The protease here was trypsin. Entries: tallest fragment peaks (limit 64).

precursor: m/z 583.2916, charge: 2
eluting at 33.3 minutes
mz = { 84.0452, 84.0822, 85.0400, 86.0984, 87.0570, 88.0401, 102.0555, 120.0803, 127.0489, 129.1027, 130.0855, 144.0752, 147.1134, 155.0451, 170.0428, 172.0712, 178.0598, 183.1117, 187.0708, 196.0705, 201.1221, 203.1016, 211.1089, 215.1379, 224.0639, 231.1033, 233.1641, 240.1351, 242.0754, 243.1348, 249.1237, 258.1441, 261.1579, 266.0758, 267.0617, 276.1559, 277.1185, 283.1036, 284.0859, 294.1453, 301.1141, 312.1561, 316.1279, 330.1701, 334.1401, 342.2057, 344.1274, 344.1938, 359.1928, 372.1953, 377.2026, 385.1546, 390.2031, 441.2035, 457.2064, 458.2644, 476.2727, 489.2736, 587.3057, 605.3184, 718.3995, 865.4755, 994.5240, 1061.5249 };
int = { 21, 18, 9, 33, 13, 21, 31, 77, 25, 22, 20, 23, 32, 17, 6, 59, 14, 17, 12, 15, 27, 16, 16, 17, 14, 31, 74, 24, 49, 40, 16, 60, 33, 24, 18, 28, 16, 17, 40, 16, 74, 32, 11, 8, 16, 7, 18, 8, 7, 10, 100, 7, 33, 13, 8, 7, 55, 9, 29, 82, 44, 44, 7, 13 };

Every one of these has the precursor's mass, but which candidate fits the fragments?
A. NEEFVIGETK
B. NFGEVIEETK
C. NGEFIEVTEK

C - NGEFIEVTEK. The b and y ion matches total 2 for A, 3 for B and 10 for C.

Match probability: 98%
Peak annotations: 377.20: y3 | 605.32: y5 | 120.08: imm F | 301.11: b3 | 233.16: int FI-CO | 258.14: y2-H2O | 172.07: b2 | 476.27: y4 | 718.40: y6 | 865.48: y7 | 284.09: b3-NH3 | 243.13: int IE | 86.10: imm L/I | 390.20: int EFI | 261.16: int FI | 312.16: int EVT-H2O | 147.11: y1 | 102.06: imm E | 587.31: y5-H2O | 276.16: y2 | 201.12: int VT | 144.08: a2 | 129.10: y1-H2O | 84.05: imm E-H2O | 130.09: y1-NH3 | 84.08: imm K-NH3 | 155.05: b2-NH3 | 215.14: int IE-CO | 283.10: b3-H2O | 183.11: int VT-H2O | 249.12: int EF-CO | 277.12: int EF | 334.14: int GEF | 87.06: a1 | 187.07: int GE | 316.13: int GEF-H2O | 372.20: int EFI-H2O | 489.27: int FIEV | 330.17: int EVT | 342.21: int IEV | 458.26: y4-H2O | 359.19: y3-H2O | 994.52: y8